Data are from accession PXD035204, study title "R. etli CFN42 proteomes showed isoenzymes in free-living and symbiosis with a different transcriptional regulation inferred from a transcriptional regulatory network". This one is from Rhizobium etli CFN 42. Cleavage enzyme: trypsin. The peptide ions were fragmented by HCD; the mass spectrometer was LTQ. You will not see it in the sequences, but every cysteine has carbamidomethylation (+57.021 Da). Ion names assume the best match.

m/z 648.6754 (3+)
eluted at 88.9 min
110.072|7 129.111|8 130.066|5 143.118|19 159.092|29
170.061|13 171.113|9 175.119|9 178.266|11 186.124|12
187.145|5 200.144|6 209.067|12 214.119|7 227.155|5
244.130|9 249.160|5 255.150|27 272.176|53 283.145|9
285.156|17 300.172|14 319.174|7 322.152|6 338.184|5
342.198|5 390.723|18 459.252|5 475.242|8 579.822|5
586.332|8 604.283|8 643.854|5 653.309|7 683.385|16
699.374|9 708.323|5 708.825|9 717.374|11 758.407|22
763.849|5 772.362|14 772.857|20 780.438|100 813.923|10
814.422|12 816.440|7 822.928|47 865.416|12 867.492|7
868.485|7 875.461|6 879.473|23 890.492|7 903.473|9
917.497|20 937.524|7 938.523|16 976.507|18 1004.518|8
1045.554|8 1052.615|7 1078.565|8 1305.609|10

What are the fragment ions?
110.07,H immonium
159.09,W immonium
175.12,y1
244.13,int VSG
272.18,a2
285.16,y6-NH3²⁺
300.17,b2
319.17,y3
342.20,y7²⁺
390.72,y8²⁺
459.25,y9²⁺
579.82,y11²⁺
586.33,y6
643.85,y12²⁺
683.39,y7
699.37,y13-NH3²⁺
758.41,y14²⁺
780.44,y8
813.92,y15-H2O²⁺
814.42,y15-NH3²⁺
822.93,y15²⁺
879.47,y16²⁺
917.50,y9
1045.55,y10

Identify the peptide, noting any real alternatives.
1. WLETQQIQHPPPAVSGR, 99%
Another precursor seems to contribute: AVNVQQGDETSVLEHYR [z=3] - b2 171.11, y2 338.18, y3 475.24, y4 604.28, y5 717.37, y6 816.44, y7 903.47, y8 1004.52, y11 1305.61